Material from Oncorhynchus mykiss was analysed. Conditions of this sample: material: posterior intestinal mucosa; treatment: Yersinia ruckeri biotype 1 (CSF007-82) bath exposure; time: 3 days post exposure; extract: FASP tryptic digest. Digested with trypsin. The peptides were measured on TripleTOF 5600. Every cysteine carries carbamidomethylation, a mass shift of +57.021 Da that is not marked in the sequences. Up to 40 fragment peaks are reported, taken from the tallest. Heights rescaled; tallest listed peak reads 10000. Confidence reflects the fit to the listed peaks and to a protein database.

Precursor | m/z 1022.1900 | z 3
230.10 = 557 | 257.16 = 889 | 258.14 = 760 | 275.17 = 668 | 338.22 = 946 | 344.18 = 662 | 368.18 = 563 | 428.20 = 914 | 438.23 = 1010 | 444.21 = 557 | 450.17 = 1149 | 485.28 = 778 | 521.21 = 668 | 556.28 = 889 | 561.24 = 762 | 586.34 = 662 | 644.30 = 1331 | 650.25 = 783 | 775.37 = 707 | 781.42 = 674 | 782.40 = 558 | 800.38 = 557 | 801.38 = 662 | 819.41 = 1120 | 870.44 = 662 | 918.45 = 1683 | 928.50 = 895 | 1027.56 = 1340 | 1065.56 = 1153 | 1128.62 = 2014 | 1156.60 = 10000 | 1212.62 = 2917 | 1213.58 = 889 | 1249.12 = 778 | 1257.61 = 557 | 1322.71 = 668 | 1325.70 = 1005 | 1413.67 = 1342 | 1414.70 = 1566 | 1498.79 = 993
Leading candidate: [-17.0265]-QLLFTADRVEPCIGGVIFFHETLYQK (confidence 90%)
Theoretical neutral mass: 3063.5528 Da
Mass error: -1.5 ppm
Bond coverage: 12 of 25
Neutral mass: 3063.548 Da
Residues the ladder does not order: Q1-F4, T5-R8, P11-C12, I13-V16, E21-T22, Q25-K26
Peak assignments: 257.16 y2-H2O | 275.17 y2 | 344.18 internal ETL | 438.23 y3 | 485.28 b4 | 781.42 y6 | 870.44 b16++ | 918.45 y7 | 928.50 b8 | 1027.56 b9 | 1156.60 b10 | 1212.62 y9 | 1249.12 b22-NH3++ | 1257.61 b22++ | 1325.70 y10 | 1413.67 b12